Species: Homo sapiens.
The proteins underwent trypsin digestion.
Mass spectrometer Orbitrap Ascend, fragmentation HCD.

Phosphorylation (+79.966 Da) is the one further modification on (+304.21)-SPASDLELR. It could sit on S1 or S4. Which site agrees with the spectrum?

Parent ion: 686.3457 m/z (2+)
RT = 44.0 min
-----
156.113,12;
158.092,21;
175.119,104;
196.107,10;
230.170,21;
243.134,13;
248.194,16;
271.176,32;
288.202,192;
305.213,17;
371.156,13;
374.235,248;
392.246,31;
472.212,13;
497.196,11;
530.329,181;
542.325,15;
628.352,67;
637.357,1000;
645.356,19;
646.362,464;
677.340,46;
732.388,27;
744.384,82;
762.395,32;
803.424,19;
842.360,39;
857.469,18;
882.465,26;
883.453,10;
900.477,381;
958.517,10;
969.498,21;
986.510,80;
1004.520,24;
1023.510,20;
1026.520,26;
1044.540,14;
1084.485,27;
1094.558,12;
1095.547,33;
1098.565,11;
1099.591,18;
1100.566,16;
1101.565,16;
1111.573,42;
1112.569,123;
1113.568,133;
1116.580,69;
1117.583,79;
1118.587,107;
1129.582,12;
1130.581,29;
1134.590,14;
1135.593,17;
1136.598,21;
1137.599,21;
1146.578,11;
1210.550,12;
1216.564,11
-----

Position of the modification: S1. Written out: (+304.21)-S(+79.97)PASDLELR. S1 accounts for y6 at 732.388, y7 at 803.424 and y8 at 900.477, which S4 cannot do.

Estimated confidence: very high, 99%
Marked peaks: precursor-H3PO4^2 at 637.357 | y8 at 900.477 | y2 at 288.202 | y4 at 530.329 | y1 at 175.119 | b5-H3PO4 at 744.384 | b7-H3PO4 at 986.510 | precursor-H2O^2 at 677.340 | b5 at 842.360 | y2-NH3 at 271.176 | y6 at 732.388 | b7 at 1084.485 | y8-H2O at 882.465 | y1-NH3 at 158.092 | y5 at 645.356 | y7 at 803.424 | b8-H3PO4 at 1099.591 | b6-H3PO4 at 857.469 | intact tag at 305.213 | b3-H3PO4 at 542.325 | b1 at 472.212 | internal PASD at 371.156 | internal LE at 243.134 | y8-NH3 at 883.453